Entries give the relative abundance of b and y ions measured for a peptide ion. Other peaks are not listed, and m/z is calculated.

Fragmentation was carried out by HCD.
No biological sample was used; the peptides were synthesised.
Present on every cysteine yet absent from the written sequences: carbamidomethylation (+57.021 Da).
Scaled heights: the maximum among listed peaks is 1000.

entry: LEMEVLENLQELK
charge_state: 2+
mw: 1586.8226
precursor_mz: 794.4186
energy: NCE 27
msms:
  - [147.113, 120, "y1"]
  - [243.134, 750, "b2"]
  - [260.197, 120, "y2"]
  - [374.174, 170, "b3"]
  - [389.239, 140, "y3"]
  - [493.779, 10, "y8++"]
  - [503.217, 320, "b4"]
  - [517.298, 160, "y4"]
  - [543.314, 30, "y9++"]
  - [602.285, 230, "b5"]
  - [607.835, 10, "y10++"]
  - [630.382, 100, "y5"]
  - [673.355, 100, "y11++"]
  - [715.370, 70, "b6"]
  - [744.425, 320, "y6"]
  - [844.412, 30, "b7"]
  - [873.468, 620, "y7"]
  - [958.455, 30, "b8"]
  - [986.552, 1000, "y8"]
  - [1071.539, 40, "b9"]
  - [1085.620, 530, "y9"]
  - [1199.598, 20, "b10"]
  - [1214.663, 310, "y10"]
  - [1345.703, 340, "y11"]
  - [1441.724, 10, "b12"]
  - [1474.746, 30, "y12"]

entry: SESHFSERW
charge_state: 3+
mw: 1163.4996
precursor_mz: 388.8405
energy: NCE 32
msms:
  - [205.097, 30, "y1"]
  - [217.082, 80, "b2"]
  - [361.198, 110, "y2"]
  - [431.204, 300, "y6++"]
  - [441.173, 20, "b4"]
  - [474.720, 100, "y7++"]
  - [490.241, 80, "y3"]
  - [577.273, 620, "y4"]
  - [724.341, 1000, "y5"]
  - [861.400, 50, "y6"]

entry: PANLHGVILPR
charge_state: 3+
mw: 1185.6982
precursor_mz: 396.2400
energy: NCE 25
msms:
  - [169.097, 30, "b2"]
  - [175.119, 20, "y1"]
  - [267.145, 170, "b5++"]
  - [272.172, 70, "y2"]
  - [283.140, 50, "b3"]
  - [295.656, 180, "b6++"]
  - [345.190, 80, "b7++"]
  - [385.256, 100, "y3"]
  - [396.248, 1000, "y7++"]
  - [401.732, 20, "b8++"]
  - [452.790, 30, "y8++"]
  - [498.340, 270, "y4"]
  - [509.811, 100, "y9++"]
  - [533.283, 30, "b5"]
  - [545.330, 380, "y10++"]
  - [590.305, 40, "b6"]
  - [597.408, 70, "y5"]
  - [654.430, 280, "y6"]
  - [689.373, 30, "b7"]
  - [791.489, 30, "y7"]
  - [802.457, 10, "b8"]

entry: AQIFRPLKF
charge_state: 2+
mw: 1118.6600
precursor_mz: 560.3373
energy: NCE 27
msms:
  - [166.086, 100, "y1"]
  - [200.103, 1000, "b2"]
  - [294.181, 150, "y2"]
  - [313.187, 170, "b3"]
  - [460.789, 180, "y7++"]
  - [477.798, 80, "b8++"]
  - [504.318, 100, "y4"]
  - [524.819, 150, "y8++"]
  - [616.357, 160, "b5"]
  - [660.419, 120, "y5"]
  - [807.488, 580, "y6"]
  - [826.493, 290, "b7"]
  - [920.572, 920, "y7"]
  - [954.588, 100, "b8"]
  - [1048.630, 10, "y8"]

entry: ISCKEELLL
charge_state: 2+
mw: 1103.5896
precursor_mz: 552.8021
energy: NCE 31
msms:
  - [132.102, 270, "y1"]
  - [201.123, 80, "b2"]
  - [245.186, 230, "y2"]
  - [374.171, 80, "b6++"]
  - [430.713, 110, "b7++"]
  - [747.334, 520, "b6"]
  - [860.418, 1000, "b7"]
  - [904.481, 80, "y7"]
  - [973.502, 180, "b8"]
  - [991.513, 150, "y8"]

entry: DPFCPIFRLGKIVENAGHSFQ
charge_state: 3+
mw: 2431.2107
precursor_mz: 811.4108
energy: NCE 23
msms:
  - [147.076, 380, "y1"]
  - [213.087, 100, "b2"]
  - [294.145, 120, "y2"]
  - [360.155, 200, "b3"]
  - [381.177, 80, "y3"]
  - [517.250, 20, "b8++"]
  - [518.236, 40, "y4"]
  - [520.186, 400, "b4"]
  - [573.792, 20, "b9++"]
  - [575.257, 60, "y5"]
  - [602.303, 20, "b10++"]
  - [615.317, 40, "y11++"]
  - [646.294, 40, "y6"]
  - [666.350, 200, "b11++"]
  - [722.892, 300, "b12++"]
  - [760.337, 120, "y7"]
  - [772.426, 220, "b13++"]
  - [778.421, 60, "y14++"]
  - [836.948, 140, "b14++"]
  - [851.955, 80, "y15++"]
  - [889.380, 120, "y8"]
  - [893.969, 20, "b15++"]
  - [908.497, 20, "y16++"]
  - [929.488, 40, "b16++"]
  - [957.023, 1000, "y17++"]
  - [957.998, 160, "b17++"]
  - [988.448, 100, "y9"]
  - [1026.528, 140, "b18++"]
  - [1037.039, 340, "y18++"]
  - [1070.044, 100, "b19++"]
  - [1101.532, 80, "y10"]
  - [1110.573, 120, "y19++"]
  - [1143.578, 120, "b20++"]

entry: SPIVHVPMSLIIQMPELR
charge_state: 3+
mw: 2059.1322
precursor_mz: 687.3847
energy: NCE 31
msms:
  - [175.119, 140, "y1"]
  - [257.653, 90, "y4++"]
  - [288.203, 190, "y2"]
  - [323.173, 20, "y5++"]
  - [397.245, 20, "b4"]
  - [417.246, 20, "y3"]
  - [431.236, 30, "b8++"]
  - [443.744, 30, "y7++"]
  - [474.752, 110, "b9++"]
  - [514.298, 820, "y4"]
  - [531.294, 340, "b10++"]
  - [534.303, 110, "b5"]
  - [587.836, 120, "b11++"]
  - [633.372, 650, "b6"]
  - [645.339, 740, "y5"]
  - [730.425, 50, "b7"]
  - [773.397, 1000, "y6"]
  - [861.465, 40, "b8"]
  - [886.482, 890, "y7"]
  - [948.497, 230, "b9"]
  - [999.566, 190, "y8"]
  - [1061.581, 580, "b10"]
  - [1112.650, 30, "y9"]
  - [1174.665, 410, "b11"]
  - [1287.749, 40, "b12"]

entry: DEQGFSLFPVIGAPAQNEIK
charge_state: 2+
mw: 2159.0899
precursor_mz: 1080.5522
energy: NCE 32
msms:
  - [147.113, 20, "y1"]
  - [245.077, 90, "b2"]
  - [260.197, 30, "y2"]
  - [373.135, 80, "b3"]
  - [389.239, 20, "y3"]
  - [430.157, 160, "b4"]
  - [503.282, 80, "y4"]
  - [577.225, 110, "b5"]
  - [618.851, 10, "y12++"]
  - [664.257, 50, "b6"]
  - [692.385, 10, "y13++"]
  - [702.378, 20, "y6"]
  - [777.341, 100, "b7"]
  - [799.431, 720, "y7"]
  - [870.468, 110, "y8"]
  - [924.410, 60, "b8"]
  - [927.489, 490, "y9"]
  - [1040.573, 210, "y10"]
  - [1139.642, 40, "y11"]
  - [1236.695, 1000, "y12"]
  - [1383.763, 260, "y13"]
  - [1496.847, 50, "y14"]
  - [1583.879, 70, "y15"]